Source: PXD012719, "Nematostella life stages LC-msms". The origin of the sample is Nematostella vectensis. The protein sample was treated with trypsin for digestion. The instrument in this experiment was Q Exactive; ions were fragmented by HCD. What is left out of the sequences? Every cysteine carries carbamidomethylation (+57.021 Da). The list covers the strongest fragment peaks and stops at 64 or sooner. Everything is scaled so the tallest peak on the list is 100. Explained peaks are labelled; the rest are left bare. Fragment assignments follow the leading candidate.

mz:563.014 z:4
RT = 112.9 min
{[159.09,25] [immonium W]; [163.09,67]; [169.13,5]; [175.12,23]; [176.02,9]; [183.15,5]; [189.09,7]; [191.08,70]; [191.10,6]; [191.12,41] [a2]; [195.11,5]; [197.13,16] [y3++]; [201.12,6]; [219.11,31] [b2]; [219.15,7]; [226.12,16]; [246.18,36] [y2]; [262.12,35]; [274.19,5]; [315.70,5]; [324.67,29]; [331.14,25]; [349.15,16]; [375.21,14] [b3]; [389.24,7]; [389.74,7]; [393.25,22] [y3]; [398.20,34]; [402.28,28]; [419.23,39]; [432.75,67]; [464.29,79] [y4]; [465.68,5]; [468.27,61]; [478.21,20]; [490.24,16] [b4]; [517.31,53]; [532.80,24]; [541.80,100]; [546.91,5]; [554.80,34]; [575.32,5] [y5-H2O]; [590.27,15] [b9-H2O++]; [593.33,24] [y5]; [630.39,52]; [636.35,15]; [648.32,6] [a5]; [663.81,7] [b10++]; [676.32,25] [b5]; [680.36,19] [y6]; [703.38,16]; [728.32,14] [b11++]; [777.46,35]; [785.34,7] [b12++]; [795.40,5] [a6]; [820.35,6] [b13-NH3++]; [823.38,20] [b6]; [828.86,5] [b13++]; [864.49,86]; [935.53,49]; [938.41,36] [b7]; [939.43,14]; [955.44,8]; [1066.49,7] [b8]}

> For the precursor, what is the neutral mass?
Mass (neutral) 2248.027 Da, computed as (m/z − 1.00728) × 4.

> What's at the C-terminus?
That is lysine (K).

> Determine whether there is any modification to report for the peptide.
No reportable modification.

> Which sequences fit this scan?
{"AFRDWFDKMEENSEAFVK": "99%"}

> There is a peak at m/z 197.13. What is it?
For m/z 197.13, the assignment is y3++: the last 3 residues (FVK), charge 2+.

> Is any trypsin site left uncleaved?
2 found, after R3 and K8.

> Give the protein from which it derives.
Serine/threonine-protein phosphatase 2A activator (NEMVEDRAFT_v1g175766, A7SZJ1), residues 94 to 111.